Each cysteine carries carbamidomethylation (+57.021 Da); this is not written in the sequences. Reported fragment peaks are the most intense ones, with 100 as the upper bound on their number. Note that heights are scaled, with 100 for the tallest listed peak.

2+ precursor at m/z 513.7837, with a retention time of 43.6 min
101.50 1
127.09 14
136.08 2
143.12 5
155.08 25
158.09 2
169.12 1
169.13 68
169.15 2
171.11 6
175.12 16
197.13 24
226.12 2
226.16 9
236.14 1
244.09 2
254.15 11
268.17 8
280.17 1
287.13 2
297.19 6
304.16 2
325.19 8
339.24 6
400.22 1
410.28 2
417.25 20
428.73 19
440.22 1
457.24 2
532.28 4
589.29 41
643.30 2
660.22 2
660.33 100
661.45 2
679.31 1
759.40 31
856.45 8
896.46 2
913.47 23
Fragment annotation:
127.09: GP-CO internal
143.12: a2
155.08: GP internal
158.09: y1-NH3
169.13: PV-CO internal
171.11: b2
175.12: y1
197.13: PV internal
244.09: AGD internal
254.15: GPV internal
268.17: b3
287.13: y2-NH3
304.16: y2
325.19: GPVA internal
400.22: y3-NH3
417.25: y3
428.73: y8(2+)
440.22: PVAGD internal
457.24: y9(2+)
532.28: y4
589.29: y5
643.30: y6-NH3
660.33: y6
759.40: y7
856.45: y8
913.47: y9
Peptide call: IGPVAGDLER
ID confidence: 99%
Calculated mass: 1025.5506 Da | Error: +2.2 ppm | Bond coverage: 9 of 9 | Neutral mass: 1025.553 Da

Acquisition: Taxon: Chlamydomonas reinhardtii. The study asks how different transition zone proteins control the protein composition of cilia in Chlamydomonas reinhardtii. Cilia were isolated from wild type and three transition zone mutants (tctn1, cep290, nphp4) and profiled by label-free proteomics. The digest was prepared with trypsin. Mass spectrometer: Q Exactive HF. Fragmentation method: HCD.